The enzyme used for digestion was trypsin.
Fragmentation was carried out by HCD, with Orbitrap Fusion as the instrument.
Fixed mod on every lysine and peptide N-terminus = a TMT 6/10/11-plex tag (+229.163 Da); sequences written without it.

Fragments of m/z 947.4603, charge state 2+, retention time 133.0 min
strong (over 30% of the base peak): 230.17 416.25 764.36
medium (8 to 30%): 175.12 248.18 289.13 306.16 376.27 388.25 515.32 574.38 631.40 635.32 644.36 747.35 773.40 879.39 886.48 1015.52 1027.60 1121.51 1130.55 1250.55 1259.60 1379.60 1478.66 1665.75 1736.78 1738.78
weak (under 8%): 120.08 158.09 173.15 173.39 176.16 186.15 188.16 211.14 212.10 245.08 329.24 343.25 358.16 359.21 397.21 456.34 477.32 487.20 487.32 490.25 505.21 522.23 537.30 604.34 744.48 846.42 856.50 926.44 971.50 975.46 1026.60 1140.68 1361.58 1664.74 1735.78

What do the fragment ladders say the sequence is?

Precursor at m/z 947.4603 and 2+, hence neutral mass 1892.906 Da.

y ions in order from the C-terminus, measured from water plus a proton (19.018):
y1 175.12: +156.10 = R
y2 306.16: +131.04 = M
y4 522.23: +216.07 = possibly D + T, or E + S
y5 635.32: +113.09 = L/I
y6 764.36: +129.04 = E
y7 879.39: +115.03 = D
y9 1121.51: +242.12 = possibly E + L/I, or N + Q
y10 1250.55: +129.04 = E
y11 1379.60: +129.05 = E
y12 1478.66: +99.06 = V
Intact peptide (MH+) less the final y ion: 415.25 = W with the terminal +229.16

b series, read from the N-terminus, beginning at a proton (1.007):
b1 416.25: +415.24 = W with the terminal +229.16
b2 515.32: +99.07 = V
b3 644.36: +129.04 = E
b4 773.40: +129.04 = E
b5 886.48: +113.08 = L/I
b6 1015.52: +129.04 = E
b7 1130.55: +115.03 = D
b8 1259.60: +129.05 = E

These steps get as far as WVEELEDEL<216.07>MR, leaving the gaps open. Read L as L or I.

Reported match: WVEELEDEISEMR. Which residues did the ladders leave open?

216.07 Da is SE, whose residues add up to 216.075.
Peptide mass: 1892.903 Da (calculated).

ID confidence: 99%
Peak assignments:
* 158.09 = y1-NH3
* 175.12 = y1
* 230.17 = cleaved tag
* 245.08 = int. ED
* 289.13 = y2-NH3
* 306.16 = y2
* 358.16 = int. VEE
* 388.25 = a1
* 416.25 = b1
* 487.20 = int. ELED
* 487.32 = a2
* 505.21 = y4-NH3
* 515.32 = b2
* 522.23 = y4
* 635.32 = y5
* 644.36 = b3
* 764.36 = y6
* 773.40 = b4
* 879.39 = y7
* 886.48 = b5
* 1015.52 = b6
* 1121.51 = y9
* 1130.55 = b7
* 1250.55 = y10
* 1259.60 = b8
* 1361.58 = y11-H2O
* 1379.60 = y11
* 1478.66 = y12